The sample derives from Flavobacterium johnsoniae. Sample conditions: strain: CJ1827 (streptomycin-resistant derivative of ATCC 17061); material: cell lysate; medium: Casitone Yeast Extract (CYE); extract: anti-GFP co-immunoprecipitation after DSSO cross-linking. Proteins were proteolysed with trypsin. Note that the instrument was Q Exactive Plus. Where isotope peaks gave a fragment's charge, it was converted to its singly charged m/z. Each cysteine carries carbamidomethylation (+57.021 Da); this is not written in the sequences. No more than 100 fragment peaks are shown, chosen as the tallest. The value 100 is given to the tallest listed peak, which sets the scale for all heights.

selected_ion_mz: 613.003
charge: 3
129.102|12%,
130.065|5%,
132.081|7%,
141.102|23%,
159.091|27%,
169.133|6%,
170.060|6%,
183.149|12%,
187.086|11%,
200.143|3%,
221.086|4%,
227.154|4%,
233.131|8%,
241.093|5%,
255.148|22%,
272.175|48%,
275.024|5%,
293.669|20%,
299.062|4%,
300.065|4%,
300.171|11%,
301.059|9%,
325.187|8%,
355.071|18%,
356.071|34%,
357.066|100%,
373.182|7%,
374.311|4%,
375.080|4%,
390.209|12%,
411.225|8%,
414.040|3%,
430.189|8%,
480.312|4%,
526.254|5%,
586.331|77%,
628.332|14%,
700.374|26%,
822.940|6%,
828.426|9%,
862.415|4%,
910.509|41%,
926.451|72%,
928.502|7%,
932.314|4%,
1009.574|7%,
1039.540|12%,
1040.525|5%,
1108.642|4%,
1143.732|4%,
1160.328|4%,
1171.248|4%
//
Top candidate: LWDGEKVVPLNPVTNR
Confidence: 0.90
Molecular formula: C83H133N23O24
Theoretical neutral mass: 1835.9894 Da
Taxon: Flavobacterium johnsoniae
Order not shown by the fragments: L1-W2, D3-K6, P9-L10, P12-V13, T14-R16
Identified fragments:
mz,ion
159.091,immonium W
272.175,a2
293.669,y5^2
300.171,b2
325.187,internal-PLN
373.182,y3-17
390.209,y3
586.331,y5
700.374,y6
822.940,b15-18^2
828.426,b7
910.509,y8
1009.574,y9
1108.642,y10